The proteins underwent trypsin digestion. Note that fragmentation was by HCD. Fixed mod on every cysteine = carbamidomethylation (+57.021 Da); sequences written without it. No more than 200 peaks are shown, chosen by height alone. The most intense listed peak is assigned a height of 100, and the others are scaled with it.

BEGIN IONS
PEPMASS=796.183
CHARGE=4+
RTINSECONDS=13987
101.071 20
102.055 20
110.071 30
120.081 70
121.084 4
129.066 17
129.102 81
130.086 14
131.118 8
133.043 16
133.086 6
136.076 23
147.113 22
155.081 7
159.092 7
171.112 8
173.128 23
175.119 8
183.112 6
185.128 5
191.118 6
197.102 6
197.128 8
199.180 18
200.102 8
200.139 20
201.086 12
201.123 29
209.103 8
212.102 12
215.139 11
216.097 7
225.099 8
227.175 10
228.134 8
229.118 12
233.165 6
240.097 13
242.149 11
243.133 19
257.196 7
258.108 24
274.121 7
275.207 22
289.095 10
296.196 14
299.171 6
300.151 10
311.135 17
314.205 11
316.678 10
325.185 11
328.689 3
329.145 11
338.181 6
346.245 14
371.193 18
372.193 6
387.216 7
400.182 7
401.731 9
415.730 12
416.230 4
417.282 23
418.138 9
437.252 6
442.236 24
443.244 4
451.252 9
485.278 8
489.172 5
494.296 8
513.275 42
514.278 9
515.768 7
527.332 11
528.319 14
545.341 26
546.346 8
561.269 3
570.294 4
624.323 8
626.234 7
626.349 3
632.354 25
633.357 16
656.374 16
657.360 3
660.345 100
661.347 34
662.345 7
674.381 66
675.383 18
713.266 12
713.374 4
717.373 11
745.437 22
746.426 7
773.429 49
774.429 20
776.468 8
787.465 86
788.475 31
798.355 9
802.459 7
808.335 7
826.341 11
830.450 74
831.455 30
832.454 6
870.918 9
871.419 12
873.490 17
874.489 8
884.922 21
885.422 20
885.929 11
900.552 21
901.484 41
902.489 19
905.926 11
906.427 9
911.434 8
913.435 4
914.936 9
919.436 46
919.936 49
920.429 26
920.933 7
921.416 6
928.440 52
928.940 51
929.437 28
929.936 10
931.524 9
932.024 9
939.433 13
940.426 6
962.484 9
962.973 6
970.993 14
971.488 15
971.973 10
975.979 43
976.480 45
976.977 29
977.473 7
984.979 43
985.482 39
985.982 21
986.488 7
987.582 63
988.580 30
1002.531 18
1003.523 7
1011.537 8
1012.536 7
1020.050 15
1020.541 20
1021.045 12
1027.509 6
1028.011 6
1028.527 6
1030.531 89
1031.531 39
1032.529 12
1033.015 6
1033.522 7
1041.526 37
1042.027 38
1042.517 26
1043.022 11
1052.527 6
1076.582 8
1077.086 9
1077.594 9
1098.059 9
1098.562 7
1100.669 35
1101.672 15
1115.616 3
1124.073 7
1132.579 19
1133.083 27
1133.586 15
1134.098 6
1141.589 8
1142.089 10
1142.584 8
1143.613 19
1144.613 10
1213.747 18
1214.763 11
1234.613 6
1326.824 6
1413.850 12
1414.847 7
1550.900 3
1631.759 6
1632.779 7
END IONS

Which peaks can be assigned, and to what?
101.07,imm(Q)
102.06,imm(E)
110.07,imm(H)
120.08,imm(F)
121.08,imm(F) M+1
129.07,int GA
129.10,y1-H2O
130.09,y1-NH3
133.04,imm(C(cam))
147.11,y1
171.11,int LG
173.13,int SI-CO
183.11,int SI-H2O
197.10,b2-NH3
199.18,int II-CO
200.10,int QA
200.14,int AK
201.09,int EA
201.12,int SI
209.10,int AH
215.14,int EL-CO
225.10,int HS
227.18,int II
229.12,int VE
240.10,int QE-H2O
242.15,int LGA
243.13,int EL
257.20,y2-H2O
258.11,int QE
274.12,int LC
275.21,y2
289.10,int CQ
296.20,int SII-H2O
311.14,int QEA-H2O
314.21,int SII
328.69,y6-H2O(2+)
329.15,int QEA
338.18,int HSI
346.25,y3
371.19,int LEQ
372.19,int LEQ M+1
387.22,b7(2+)
400.18,int EQAA
415.73,b8(2+)
416.23,b8(2+) M+1
417.28,y4
418.14,int CQE
442.24,b4
451.25,b9(2+)
489.17,int CQEA
494.30,y9(2+)
513.28,b5
514.28,b5 M+1
515.77,b10(2+)
528.32,y5-NH3
545.34,y5
546.35,y5 M+1
632.35,a6
633.36,a6 M+1
656.37,y6-H2O
657.36,y6-NH3
660.35,b6
661.35,b6 M+1
662.35,b6 M+2
674.38,y6
675.38,y6 M+1
745.44,a7
773.43,b7
774.43,b7 M+1
787.47,y7
788.48,y7 M+1
802.46,a8
830.45,b8
831.46,b8 M+1
832.45,b8 M+2
873.49,a9
874.49,a9 M+1
884.92,b16(2+)
885.42,b16(2+) M+1
885.93,b16(2+) M+2
900.55,y8
901.48,b9
902.49,b9 M+1
919.44,b17-H2O(2+)
919.94,b17-H2O(2+) M+1
928.44,b17(2+)
928.94,b17(2+) M+1
929.44,b17(2+) M+2
929.94,b17(2+) M+3
931.52,y17-NH3(2+)
932.02,y17-NH3(2+) M+1
975.98,b18-H2O(2+)
976.48,b18-H2O(2+) M+1
976.98,b18-H2O(2+) M+2
977.47,b18-H2O(2+) M+3
984.98,b18(2+)
985.48,b18(2+) M+1
985.98,b18(2+) M+2
986.49,b18(2+) M+3
987.58,y9
988.58,y9 M+1
1002.53,a10
1011.54,y18-NH3(2+)
1020.05,y18(2+)
1030.53,b10
1031.53,b10 M+1
1032.53,b10 M+2
1033.02,b19-NH3(2+)
1033.52,b19-NH3(2+) M+1
1041.53,b19(2+)
1042.03,b19(2+) M+1
1076.58,y19(2+)
1077.09,y19(2+) M+1
1077.59,y19(2+) M+2
1098.06,b20(2+)
1098.56,b20(2+) M+1
1100.67,y10
1101.67,y10 M+1
1115.62,a11
1132.58,b21-H2O(2+)
1133.08,b21-H2O(2+) M+1
1133.59,b21-H2O(2+) M+2
1134.10,b21-H2O(2+) M+3
1141.59,b21(2+)
1142.09,b21(2+) M+1
1142.58,b21(2+) M+2
1143.61,b11
1144.61,b11 M+1
1213.75,y11
1326.82,y12
1413.85,y13
1414.85,y13 M+1
1631.76,b15

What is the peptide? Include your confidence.
GRVEAFLGAELCQEAHSIILSILEQAAKK (0.99)